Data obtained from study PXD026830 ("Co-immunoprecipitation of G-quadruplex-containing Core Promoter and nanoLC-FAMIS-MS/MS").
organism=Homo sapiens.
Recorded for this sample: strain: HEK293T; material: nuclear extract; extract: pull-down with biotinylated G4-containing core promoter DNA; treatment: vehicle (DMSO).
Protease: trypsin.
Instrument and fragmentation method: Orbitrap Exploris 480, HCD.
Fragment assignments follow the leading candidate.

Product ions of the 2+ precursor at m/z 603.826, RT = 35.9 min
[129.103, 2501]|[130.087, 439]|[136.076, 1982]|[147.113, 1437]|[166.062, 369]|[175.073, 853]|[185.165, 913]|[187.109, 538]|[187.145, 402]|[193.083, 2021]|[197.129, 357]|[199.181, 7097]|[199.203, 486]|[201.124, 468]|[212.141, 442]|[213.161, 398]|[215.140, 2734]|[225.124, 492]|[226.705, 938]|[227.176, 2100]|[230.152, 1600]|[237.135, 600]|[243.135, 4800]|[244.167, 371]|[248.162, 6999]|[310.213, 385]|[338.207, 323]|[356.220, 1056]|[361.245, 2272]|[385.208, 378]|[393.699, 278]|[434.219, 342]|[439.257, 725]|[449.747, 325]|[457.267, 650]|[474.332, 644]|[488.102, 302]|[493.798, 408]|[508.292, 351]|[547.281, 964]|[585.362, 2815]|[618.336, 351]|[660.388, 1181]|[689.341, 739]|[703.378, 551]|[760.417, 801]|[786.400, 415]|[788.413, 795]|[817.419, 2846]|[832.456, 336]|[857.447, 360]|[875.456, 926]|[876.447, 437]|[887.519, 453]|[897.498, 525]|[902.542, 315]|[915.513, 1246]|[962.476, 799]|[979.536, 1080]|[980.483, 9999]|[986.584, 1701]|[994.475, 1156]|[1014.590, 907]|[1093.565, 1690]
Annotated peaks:
* 193.08 = y(2) +SS
* 547.28 = y(6)
* 703.38 = y(7) +R
* 817.42 = y(8) +N
* 980.48 = y(9) +Y
* 1093.57 = y(10) +L
* 227.18 = b(2) +LL
* 660.39 = b(5) +YNR
* 915.51 = b(8) +PGT
* 1014.59 = b(9) +V
* 175.07 = y(2)-H2O
* 962.48 = y(9)-H2O
* 897.50 = b(8)-H2O
* 449.75 = b(8)-NH3++
* 199.18 = a(2)
* 887.52 = a(8)
* 986.58 = a(9)
* 187.11 = int VS
* 201.12 = int TV
* 434.22 = int YNR
* 136.08 = immonium Y
Best hit: LLYNRPGTVSS (confidence 0.99)
Monoisotopic mass: 1205.6404 Da; Matched intensity: 46%; Cleavages seen: 7 of 10; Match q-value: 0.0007; Termini: one end was not made by the enzyme; Order taken from the database: P6-T8